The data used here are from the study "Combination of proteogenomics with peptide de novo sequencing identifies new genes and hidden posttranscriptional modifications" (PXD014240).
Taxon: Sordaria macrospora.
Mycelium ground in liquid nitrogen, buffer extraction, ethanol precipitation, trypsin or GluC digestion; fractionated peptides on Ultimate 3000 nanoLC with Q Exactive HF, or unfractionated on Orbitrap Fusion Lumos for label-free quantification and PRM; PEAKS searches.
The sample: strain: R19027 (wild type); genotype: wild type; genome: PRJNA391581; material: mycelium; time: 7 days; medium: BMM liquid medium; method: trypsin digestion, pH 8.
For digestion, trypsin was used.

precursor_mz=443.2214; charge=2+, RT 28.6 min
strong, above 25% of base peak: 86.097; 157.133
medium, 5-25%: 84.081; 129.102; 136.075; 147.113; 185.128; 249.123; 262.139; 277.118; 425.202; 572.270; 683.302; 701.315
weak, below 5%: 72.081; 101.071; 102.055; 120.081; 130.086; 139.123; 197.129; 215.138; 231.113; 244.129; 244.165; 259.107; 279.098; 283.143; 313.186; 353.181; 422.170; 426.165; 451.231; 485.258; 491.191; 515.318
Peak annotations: 147.113 (y1), 262.139 (y2), 425.202 (y3), 572.270 (y4), 701.315 (y5), 185.128 (b2), 129.102 (y1-H2O), 130.086 (y1-NH3), 244.129 (y2-H2O), 683.302 (y5-H2O), 157.133 (a2), 249.123 (EF-CO internal), 259.107 (EF-H2O internal), 277.118 (EF internal), 279.098 (YD internal), 426.165 (FYD internal), 84.081 (immonium K-NH3), 86.097 (immonium L/I), 102.055 (immonium E), 120.081 (immonium F), 136.075 (immonium Y)
Hits:
1) AIEFYDK - near certain
PTMs: none
Formula: C42H60N8O13
Theoretical neutral mass: 884.4280 Da
Error: +0.3 ppm
Intensity explained: 90%
Bond coverage: 5 of 6
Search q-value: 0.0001
Protein: Serine/threonine-protein phosphatase (SMACR_04499, A0A8S9A1T8)
Protein positions: 27-33
Residues whose order the peaks leave open: A1-I2